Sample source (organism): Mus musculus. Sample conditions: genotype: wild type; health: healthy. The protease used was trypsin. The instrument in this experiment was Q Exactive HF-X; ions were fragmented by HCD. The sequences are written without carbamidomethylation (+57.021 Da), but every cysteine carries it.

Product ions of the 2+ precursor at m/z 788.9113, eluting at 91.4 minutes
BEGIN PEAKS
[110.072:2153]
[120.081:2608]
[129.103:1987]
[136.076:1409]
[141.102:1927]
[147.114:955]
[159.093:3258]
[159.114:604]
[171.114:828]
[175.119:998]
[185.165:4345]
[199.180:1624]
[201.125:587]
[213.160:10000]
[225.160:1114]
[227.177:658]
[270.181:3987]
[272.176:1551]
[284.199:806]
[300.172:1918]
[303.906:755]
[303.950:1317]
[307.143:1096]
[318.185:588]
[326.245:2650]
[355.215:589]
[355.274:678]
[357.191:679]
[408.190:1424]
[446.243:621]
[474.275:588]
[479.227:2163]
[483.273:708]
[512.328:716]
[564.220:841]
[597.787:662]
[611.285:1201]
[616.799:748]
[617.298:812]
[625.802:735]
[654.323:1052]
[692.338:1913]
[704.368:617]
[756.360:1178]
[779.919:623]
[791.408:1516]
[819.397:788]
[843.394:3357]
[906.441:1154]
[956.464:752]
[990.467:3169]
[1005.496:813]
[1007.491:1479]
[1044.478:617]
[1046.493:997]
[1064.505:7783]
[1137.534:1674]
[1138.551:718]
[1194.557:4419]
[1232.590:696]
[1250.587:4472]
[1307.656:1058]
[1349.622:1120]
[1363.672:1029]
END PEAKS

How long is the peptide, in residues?
15 residues long.

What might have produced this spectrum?
LGVLGFFSTGDQHAK
Assignment confidence: 99%

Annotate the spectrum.
H immonium = 110.072 | F immonium = 120.081 | y1-18 = 129.103 | y1 = 147.114 | b2 = 171.114 | y2-17 = 201.125 | b3 = 270.181 | internal-LGF = 318.185 | y3 = 355.215 | y4 = 483.273 | y11^2 = 597.787 | y12^2 = 654.323 | y7 = 756.360 | prec-18^2 = 779.919 | y8 = 843.394 | y9 = 990.467 | y10 = 1137.534 | y11 = 1194.557 | y12 = 1307.656
Likely interfering peptide: LVIWGTDVNVATCK (2+, m/z 788.41): b2 = 213.160 | y2 = 307.143 | b3 = 326.245 | y3 = 408.190 | y4 = 479.227 | b4 = 512.328 | y6 = 692.338 | y7 = 791.408 | y8 = 906.441 | y9 = 1007.491 | y10 = 1064.505 | y11 = 1250.587 | y12 = 1363.672